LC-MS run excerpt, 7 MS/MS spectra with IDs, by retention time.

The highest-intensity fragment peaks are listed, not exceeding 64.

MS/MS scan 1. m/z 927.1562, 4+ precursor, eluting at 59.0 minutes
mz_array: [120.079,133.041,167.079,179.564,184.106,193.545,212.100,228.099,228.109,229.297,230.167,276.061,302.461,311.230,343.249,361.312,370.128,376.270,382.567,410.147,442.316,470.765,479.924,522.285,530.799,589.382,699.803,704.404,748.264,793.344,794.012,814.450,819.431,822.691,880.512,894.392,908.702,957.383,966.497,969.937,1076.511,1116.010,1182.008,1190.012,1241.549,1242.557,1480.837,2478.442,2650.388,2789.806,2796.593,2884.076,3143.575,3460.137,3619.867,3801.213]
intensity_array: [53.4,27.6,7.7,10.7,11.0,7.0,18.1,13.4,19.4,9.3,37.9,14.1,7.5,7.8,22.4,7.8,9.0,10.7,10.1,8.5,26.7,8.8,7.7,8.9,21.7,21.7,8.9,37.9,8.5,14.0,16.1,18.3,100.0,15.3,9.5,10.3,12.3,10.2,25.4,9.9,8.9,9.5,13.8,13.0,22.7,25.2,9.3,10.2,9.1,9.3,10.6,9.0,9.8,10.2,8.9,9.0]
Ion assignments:
m/z 376.27: y1 +K[TMT6plex]
m/z 530.80: y6^2+
m/z 793.34: y18^3+
m/z 343.25: b1 +[TMT6plex]-L
m/z 442.32: b2 +V
m/z 589.38: b3 +F
m/z 704.40: b4 +D
m/z 819.43: b5 +D
m/z 966.50: b6 +F
m/z 1241.55: b8 +C[Carbamidomethyl]D
m/z 522.29: y6-NH3^2+
m/z 184.11: PN-CO internal
m/z 212.10: PN internal
m/z 276.06: C[Carbamidomethyl]D internal
m/z 120.08: Imm-F
m/z 133.04: Imm-C(cam)
m/z 230.17: whole tag
m/z 1242.56: b8 isotope
Likeliest peptide: [TMT6plex]-LVFDDFC[Carbamidomethyl]DSPNAC[Carbamidomethyl]NNNSSEDDRRENEK[TMT6plex]
How sure: strong
Modified residues: a TMT 6/10/11-plex tag on the N-terminus, carbamidomethylation on C7, carbamidomethylation on C13 and a TMT 6/10/11-plex tag on K27 | Theoretical neutral mass: 3704.6473 Da | Mass error: -13.9 ppm | Backbone bonds with an ion: 10 of 26 | Protein match: ORC ubiquitin ligase 1 (Obi1, Q8K2Y0)

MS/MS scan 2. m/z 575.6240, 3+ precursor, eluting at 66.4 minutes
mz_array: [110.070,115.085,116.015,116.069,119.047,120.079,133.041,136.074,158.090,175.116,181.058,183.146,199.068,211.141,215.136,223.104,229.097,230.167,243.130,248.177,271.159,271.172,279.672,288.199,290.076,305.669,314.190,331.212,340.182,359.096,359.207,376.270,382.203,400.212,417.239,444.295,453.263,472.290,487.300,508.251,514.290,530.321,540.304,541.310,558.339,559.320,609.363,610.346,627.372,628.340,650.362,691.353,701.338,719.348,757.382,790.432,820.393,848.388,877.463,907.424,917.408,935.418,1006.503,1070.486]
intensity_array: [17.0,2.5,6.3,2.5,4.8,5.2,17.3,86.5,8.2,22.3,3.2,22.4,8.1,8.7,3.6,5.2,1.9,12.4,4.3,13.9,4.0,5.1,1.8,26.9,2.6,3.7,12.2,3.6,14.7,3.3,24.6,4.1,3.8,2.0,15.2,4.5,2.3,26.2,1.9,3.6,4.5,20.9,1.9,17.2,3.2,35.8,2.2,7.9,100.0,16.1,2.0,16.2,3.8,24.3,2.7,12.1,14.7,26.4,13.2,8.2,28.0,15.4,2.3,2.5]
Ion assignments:
m/z 175.12: y1 +R
m/z 288.20: y2 +L
m/z 417.24: y3 +E
m/z 530.32: y4 +I
m/z 627.37: y5 +P
m/z 314.19: y5^2+
m/z 790.43: y6 +Y
m/z 877.46: y7 +S
m/z 1006.50: y8 +E
m/z 359.21: b1 +[TMT6plex]-E
m/z 472.29: b2 +L
m/z 559.32: b3 +S
m/z 719.35: b4 +C[Carbamidomethyl]
m/z 848.39: b5 +E
m/z 935.42: b6 +S
m/z 158.09: y1-NH3
m/z 271.17: y2-NH3
m/z 400.21: y3-NH3
m/z 609.36: y5-H2O
m/z 610.35: y5-NH3
m/z 541.31: b3-H2O
m/z 701.34: b4-H2O
m/z 917.41: b6-H2O
m/z 331.21: a1
m/z 444.30: a2
m/z 691.35: a4
m/z 820.39: a5
m/z 907.42: a6
m/z 183.15: PI-CO internal
m/z 211.14: PI internal
m/z 215.14: IE-CO internal
m/z 243.13: IE internal
m/z 290.08: C[Carbamidomethyl]E internal
m/z 340.18: PIE internal
m/z 453.26: PIEL internal
m/z 133.04: Imm-C(cam)
m/z 136.07: Imm-Y
m/z 230.17: whole tag
Likeliest peptide: [TMT6plex]-ELSC[Carbamidomethyl]ESYPIELR
How sure: very strong
Modified residues: a TMT 6/10/11-plex tag on the N-terminus and carbamidomethylation on C4 | Theoretical neutral mass: 1723.8654 Da | Mass error: -8.8 ppm | Backbone bonds with an ion: 11 of 11 | Protein match: Adhesion G protein-coupled receptor L3 (Adgrl3, Q80TS3)

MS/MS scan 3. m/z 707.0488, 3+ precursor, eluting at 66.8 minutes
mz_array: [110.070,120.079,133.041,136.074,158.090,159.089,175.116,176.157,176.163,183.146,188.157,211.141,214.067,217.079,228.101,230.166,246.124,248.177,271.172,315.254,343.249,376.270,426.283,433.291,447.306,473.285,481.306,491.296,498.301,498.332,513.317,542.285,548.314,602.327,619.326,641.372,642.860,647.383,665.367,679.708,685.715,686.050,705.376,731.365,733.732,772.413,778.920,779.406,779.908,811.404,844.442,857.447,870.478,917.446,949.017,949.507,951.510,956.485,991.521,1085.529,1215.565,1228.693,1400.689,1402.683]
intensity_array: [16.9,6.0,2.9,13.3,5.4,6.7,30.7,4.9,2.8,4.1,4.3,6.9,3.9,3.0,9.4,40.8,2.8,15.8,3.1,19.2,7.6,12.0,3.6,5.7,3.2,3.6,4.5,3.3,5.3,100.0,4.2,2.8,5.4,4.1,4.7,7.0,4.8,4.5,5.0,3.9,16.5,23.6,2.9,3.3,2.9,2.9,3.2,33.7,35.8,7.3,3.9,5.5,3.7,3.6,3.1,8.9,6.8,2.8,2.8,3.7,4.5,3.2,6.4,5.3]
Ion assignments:
m/z 175.12: y1 +R
m/z 498.33: y4 +PLL
m/z 1228.69: y8
m/z 343.25: b1 +[TMT6plex]-I
m/z 811.40: b9^2+
m/z 158.09: y1-NH3
m/z 271.17: y2-NH3
m/z 481.31: y4-NH3
m/z 426.28: b2-CH4SO
m/z 513.32: b3-CH4SO
m/z 641.37: b4-CH4SO
m/z 956.49: b6-CH4SO
m/z 1085.53: b7-CH4SO
m/z 315.25: a1
m/z 685.72: precursor-CH4SO^3+
m/z 602.33: EK[TMT6plex]D internal
m/z 731.37: EEK[TMT6plex]D internal
m/z 159.09: Imm-W
m/z 230.17: whole tag
m/z 686.05: precursor-CH4SO^3+ isotope
Likeliest peptide: [TMT6plex]-IM[Oxidation]SQWEEK[TMT6plex]DPLLR
How sure: strong
Modified residues: a TMT 6/10/11-plex tag on the N-terminus, oxidation on M2 and a TMT 6/10/11-plex tag on K8 | Theoretical neutral mass: 2118.1549 Da | Mass error: -14.3 ppm | Backbone bonds with an ion: 4 of 12 | Protein match: DENN domain-containing protein 5B (Dennd5b, A2RSQ0)

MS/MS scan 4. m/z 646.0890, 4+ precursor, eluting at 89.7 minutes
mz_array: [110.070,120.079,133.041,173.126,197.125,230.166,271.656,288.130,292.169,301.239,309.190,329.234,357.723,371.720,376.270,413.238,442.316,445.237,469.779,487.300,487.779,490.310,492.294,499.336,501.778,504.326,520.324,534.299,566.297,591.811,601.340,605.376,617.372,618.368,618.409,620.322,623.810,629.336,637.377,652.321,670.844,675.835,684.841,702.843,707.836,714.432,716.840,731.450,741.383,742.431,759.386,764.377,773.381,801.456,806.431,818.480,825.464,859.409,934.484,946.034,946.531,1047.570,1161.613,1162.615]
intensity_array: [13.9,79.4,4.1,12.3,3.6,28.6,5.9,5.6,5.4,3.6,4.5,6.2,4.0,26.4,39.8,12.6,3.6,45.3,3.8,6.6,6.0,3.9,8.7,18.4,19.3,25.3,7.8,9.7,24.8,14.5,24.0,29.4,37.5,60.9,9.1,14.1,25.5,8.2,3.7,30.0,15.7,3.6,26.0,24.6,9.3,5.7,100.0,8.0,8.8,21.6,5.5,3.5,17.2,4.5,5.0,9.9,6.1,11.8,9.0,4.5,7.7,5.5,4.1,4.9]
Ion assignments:
m/z 376.27: y1 +K[TMT6plex]
m/z 504.33: y2 +Q
m/z 618.37: y3 +N
m/z 731.45: y4 +I
m/z 818.48: y5 +S
m/z 492.29: b2 +[TMT6plex]-YV
m/z 605.38: b3 +L
m/z 742.43: b4 +H
m/z 371.72: b4^2+
m/z 445.24: b5^2+ +M[Oxidation]
m/z 501.78: b6^2+ +I
m/z 566.30: b7^2+ +E
m/z 623.81: b8^2+ +D
m/z 652.32: b9^2+ +G
m/z 716.84: b10^2+ +E
m/z 773.38: b11^2+ +I
m/z 487.30: y2-NH3
m/z 601.34: y3-NH3
m/z 801.46: y5-NH3
m/z 825.46: b5-CH4SO
m/z 707.84: b10-H2O^2+
m/z 764.38: b11-H2O^2+
m/z 110.07: Imm-H
m/z 120.08: Imm-F
m/z 230.17: whole tag
Likeliest peptide: [TMT6plex]-YVLHM[Oxidation]IEDGEIFASINQK[TMT6plex]
How sure: very strong
Modified residues: a TMT 6/10/11-plex tag on the N-terminus, oxidation on M5 and a TMT 6/10/11-plex tag on K18 | Theoretical neutral mass: 2580.3664 Da | Mass error: -15.3 ppm | Backbone bonds with an ion: 15 of 17 | Protein match: COP9 signalosome complex subunit 3 (Cops3, O88543)

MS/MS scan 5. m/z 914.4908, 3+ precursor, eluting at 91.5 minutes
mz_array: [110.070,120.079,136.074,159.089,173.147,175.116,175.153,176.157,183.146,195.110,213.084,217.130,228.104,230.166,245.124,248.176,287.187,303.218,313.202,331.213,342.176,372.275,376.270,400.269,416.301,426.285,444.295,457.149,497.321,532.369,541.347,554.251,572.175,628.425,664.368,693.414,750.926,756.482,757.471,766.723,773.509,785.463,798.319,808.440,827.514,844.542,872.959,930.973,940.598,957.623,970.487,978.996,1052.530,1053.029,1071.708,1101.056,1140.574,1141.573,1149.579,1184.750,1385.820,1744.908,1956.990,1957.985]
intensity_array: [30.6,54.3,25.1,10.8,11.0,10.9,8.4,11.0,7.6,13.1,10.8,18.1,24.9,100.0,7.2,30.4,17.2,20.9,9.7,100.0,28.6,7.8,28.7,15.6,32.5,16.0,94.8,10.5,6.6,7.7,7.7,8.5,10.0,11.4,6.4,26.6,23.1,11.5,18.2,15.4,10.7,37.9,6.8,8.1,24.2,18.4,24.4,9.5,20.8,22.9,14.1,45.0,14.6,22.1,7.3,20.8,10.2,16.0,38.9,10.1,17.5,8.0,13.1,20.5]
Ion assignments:
m/z 376.27: y1 +K[TMT6plex]
m/z 532.37: y2 +R
m/z 773.51: y4 +QI
m/z 844.54: y5 +A
m/z 957.62: y6 +L
m/z 1184.75: y8 +NI
m/z 1385.82: y10 +SN
m/z 693.41: y10^2+
m/z 750.93: y11^2+ +D
m/z 808.44: y12^2+ +D
m/z 1744.91: y13 +E
m/z 872.96: y13^2+
m/z 1956.99: y15 +PD
m/z 979.00: y15^2+
m/z 1052.53: y16^2+ +F
m/z 1101.06: y17^2+ +P
m/z 1149.58: y18^2+ +P
m/z 766.72: y18^3+
m/z 331.21: b1 +[TMT6plex]-T
m/z 444.30: b2 +L
m/z 541.35: b3 +P
m/z 785.46: b5 +PF
m/z 628.43: y3-NH3
m/z 756.48: y4-NH3
m/z 827.51: y5-NH3
m/z 940.60: y6-NH3
m/z 970.49: y15-NH3^2+
m/z 1140.57: y18-H2O^2+
m/z 426.29: b2-H2O
m/z 303.22: a1
m/z 416.30: a2
m/z 757.47: a5
m/z 195.11: PP internal
m/z 213.08: PD internal
m/z 217.13: PF-CO internal
m/z 245.12: PF internal
m/z 342.18: PPF internal
m/z 457.15: PDED internal
m/z 554.25: PPFPD internal
m/z 572.18: PDEDD internal
m/z 120.08: Imm-F
m/z 230.17: whole tag
m/z 1053.03: y16^2+ isotope
m/z 1957.99: y15 isotope
Likeliest peptide: [TMT6plex]-TLPPFPDEDDSNNILAQIRK[TMT6plex]
How sure: very strong
Modified residues: a TMT 6/10/11-plex tag on the N-terminus and a TMT 6/10/11-plex tag on K20 | Theoretical neutral mass: 2740.4801 Da | Mass error: -10.8 ppm | Backbone bonds with an ion: 15 of 19 | Protein match: Junction-mediating and -regulatory protein (Jmy, Q9QXM1)

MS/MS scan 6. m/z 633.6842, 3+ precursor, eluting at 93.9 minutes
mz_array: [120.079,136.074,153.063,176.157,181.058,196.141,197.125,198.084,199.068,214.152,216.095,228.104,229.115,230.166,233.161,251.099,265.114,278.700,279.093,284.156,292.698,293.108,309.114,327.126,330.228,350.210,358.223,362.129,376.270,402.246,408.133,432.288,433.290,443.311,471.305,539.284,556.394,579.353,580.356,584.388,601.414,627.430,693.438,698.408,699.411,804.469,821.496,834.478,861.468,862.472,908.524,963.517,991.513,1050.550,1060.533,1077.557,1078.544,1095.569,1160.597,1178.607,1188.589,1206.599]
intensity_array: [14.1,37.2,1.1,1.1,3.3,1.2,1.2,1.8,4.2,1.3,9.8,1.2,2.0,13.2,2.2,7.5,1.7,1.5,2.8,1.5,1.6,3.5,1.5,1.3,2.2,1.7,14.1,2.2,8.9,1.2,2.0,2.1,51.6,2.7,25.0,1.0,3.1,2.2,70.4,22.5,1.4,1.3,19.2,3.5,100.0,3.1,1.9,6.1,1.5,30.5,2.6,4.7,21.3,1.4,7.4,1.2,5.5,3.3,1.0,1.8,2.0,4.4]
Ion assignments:
m/z 376.27: y1 +K[TMT6plex]
m/z 433.29: y2 +G
m/z 580.36: y3 +F
m/z 693.44: y4 +L
m/z 821.50: y5 +Q
m/z 908.52: y6 +S
m/z 358.22: b1 +[TMT6plex]-Q
m/z 471.31: b2 +L
m/z 584.39: b3 +I
m/z 699.41: b4 +D
m/z 862.47: b5 +Y
m/z 991.51: b6 +E
m/z 1078.54: b7 +S
m/z 1206.60: b8 +Q
m/z 804.47: y5-NH3
m/z 1060.53: b7-H2O
m/z 1188.59: b8-H2O
m/z 330.23: a1
m/z 443.31: a2
m/z 556.39: a3
m/z 834.48: a5
m/z 963.52: a6
m/z 1050.55: a7
m/z 1178.61: a8
m/z 198.08: SQ-H2O internal
m/z 216.10: SQ internal
m/z 229.12: ID internal
m/z 251.10: DY-CO internal
m/z 265.11: YE-CO internal
m/z 279.09: DY internal
m/z 293.11: YE internal
m/z 408.13: DYE internal
m/z 120.08: Imm-F
m/z 136.07: Imm-Y
m/z 230.17: whole tag
Likeliest peptide: [TMT6plex]-QLIDYESQLFGK[TMT6plex]
How sure: very strong
Modified residues: a TMT 6/10/11-plex tag on the N-terminus and a TMT 6/10/11-plex tag on K12 | Theoretical neutral mass: 1898.0555 Da | Mass error: -13.0 ppm | Backbone bonds with an ion: 11 of 11 | Protein match: Dual specificity protein phosphatase 14 (Dusp14, Q9JLY7)

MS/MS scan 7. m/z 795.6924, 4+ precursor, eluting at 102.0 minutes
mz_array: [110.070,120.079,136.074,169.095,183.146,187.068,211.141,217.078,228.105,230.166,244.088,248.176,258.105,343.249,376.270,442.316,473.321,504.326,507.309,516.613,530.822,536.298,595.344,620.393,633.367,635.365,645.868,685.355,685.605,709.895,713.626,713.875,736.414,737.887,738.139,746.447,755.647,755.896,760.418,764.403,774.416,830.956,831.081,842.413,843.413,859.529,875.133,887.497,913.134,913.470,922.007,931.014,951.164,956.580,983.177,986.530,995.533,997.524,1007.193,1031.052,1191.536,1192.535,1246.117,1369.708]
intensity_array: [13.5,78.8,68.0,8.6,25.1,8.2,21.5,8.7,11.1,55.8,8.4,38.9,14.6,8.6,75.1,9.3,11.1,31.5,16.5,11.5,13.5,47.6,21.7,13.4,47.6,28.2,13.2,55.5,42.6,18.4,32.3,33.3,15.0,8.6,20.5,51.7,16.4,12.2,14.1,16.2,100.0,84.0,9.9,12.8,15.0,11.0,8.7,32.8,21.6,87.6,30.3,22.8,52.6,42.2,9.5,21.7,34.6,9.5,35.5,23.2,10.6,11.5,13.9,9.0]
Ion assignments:
m/z 376.27: y1 +K[TMT6plex]
m/z 504.33: y2 +Q
m/z 633.37: y3 +E
m/z 746.45: y4 +L
m/z 859.53: y5 +I
m/z 956.58: y6 +P
m/z 760.42: y11^2+
m/z 1369.71: y19^2+
m/z 913.47: y19^3+
m/z 343.25: b1 +[TMT6plex]-L
m/z 442.32: b2 +V
m/z 530.82: b5^2+ +C[Carbamidomethyl]TK[TMT6plex]
m/z 595.34: b6^2+ +E
m/z 645.87: b7^2+ +T
m/z 709.90: b8^2+ +Q
m/z 774.42: b9^2+ +E
m/z 830.96: b10^2+ +L
m/z 887.50: b11^2+ +L
m/z 931.01: b12^2+ +S
m/z 995.53: b13^2+ +E
m/z 1031.05: b14^2+ +A
m/z 922.01: b12-H2O^2+
m/z 986.53: b13-H2O^2+
m/z 183.15: PI-CO internal
m/z 211.14: PI internal
m/z 217.08: SE internal
m/z 258.11: QE internal
m/z 136.07: Imm-Y
m/z 230.17: whole tag
Likeliest peptide: [TMT6plex]-LVC[Carbamidomethyl]TK[TMT6plex]ETQELLSEAYPILEQK[TMT6plex]
How sure: very strong
Modified residues: a TMT 6/10/11-plex tag on the N-terminus, carbamidomethylation on C3, a TMT 6/10/11-plex tag on K5 and a TMT 6/10/11-plex tag on K21 | Theoretical neutral mass: 3178.7768 Da | Mass error: -11.4 ppm | Backbone bonds with an ion: 18 of 20 | Protein match: Vezatin (Vezt, Q3ZK22)

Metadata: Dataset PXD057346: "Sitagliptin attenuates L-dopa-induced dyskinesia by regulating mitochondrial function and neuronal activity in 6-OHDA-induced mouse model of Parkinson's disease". Material from Mus musculus was analysed. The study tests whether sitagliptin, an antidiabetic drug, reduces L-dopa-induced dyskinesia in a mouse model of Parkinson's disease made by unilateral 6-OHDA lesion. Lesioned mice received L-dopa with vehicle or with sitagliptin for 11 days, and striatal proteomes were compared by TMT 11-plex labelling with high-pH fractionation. Sample details: run type: fraction series; material: striatum; mixed conditions: vehicle + L-dopa and sitagliptin + L-dopa; fraction: fraction 07. Protease for the digest: trypsin. The mass spectrometer used was Orbitrap Exploris 240, with HCD as the fragmentation method.